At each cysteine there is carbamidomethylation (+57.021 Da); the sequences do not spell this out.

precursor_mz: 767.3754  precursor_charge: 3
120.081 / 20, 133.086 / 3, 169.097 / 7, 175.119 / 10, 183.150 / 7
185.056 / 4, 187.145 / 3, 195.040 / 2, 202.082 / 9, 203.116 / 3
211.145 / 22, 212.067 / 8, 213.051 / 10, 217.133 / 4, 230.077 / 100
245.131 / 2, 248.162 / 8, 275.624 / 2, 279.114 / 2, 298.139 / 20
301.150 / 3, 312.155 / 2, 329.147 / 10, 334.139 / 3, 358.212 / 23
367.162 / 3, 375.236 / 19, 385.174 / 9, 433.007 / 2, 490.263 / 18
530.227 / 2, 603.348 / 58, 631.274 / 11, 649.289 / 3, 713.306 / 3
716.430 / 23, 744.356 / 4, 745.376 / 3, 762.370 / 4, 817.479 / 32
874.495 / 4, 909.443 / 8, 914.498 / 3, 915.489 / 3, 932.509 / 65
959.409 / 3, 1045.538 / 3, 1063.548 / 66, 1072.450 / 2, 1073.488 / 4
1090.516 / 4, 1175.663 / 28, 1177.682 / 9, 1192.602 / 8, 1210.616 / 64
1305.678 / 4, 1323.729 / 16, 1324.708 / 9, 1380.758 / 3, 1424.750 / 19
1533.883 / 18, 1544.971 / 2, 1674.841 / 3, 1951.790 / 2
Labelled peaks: 175.119 [y1], 375.236 [y3], 490.263 [y4], 603.348 [y5], 716.430 [y6], 817.479 [y7], 932.509 [y8], 1063.548 [y9], 1210.616 [y10], 1424.750 [y12], 1674.841 [y14], 230.077 [b2], 329.147 [b3], 713.306 [b7], 1090.516 [b10], 358.212 [y3-NH3], 914.498 [y8-H2O], 915.489 [y8-NH3], 1045.538 [y9-H2O], 1192.602 [y10-H2O], 212.067 [b2-H2O], 213.051 [b2-NH3], 959.409 [b9-H2O], 1073.488 [b10-NH3], 202.082 [a2], 301.150 [a3], 169.097 [PA internal], 279.114 [FM internal], 298.139 [PAE internal], 385.174 [PAES internal], 649.289 [PAESYT internal], 120.081 [immonium F]
Candidate sequences:
1) DNVPAESYTLFMDTLLDTVR (high, 99%)
Modified residues: none
Chemical formula: C101H158N24O35S
Backbone bonds with an ion: 14 of 19
Precursor neutral mass: 2299.104 Da

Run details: The study's record names Spodoptera frugiperda and Trichoplusia ni. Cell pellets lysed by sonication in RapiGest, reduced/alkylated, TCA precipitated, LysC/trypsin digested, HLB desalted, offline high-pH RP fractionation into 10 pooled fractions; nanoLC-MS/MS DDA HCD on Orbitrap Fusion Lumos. The digesting enzyme was trypsin. Note that fragments of known charge are reported as if singly charged.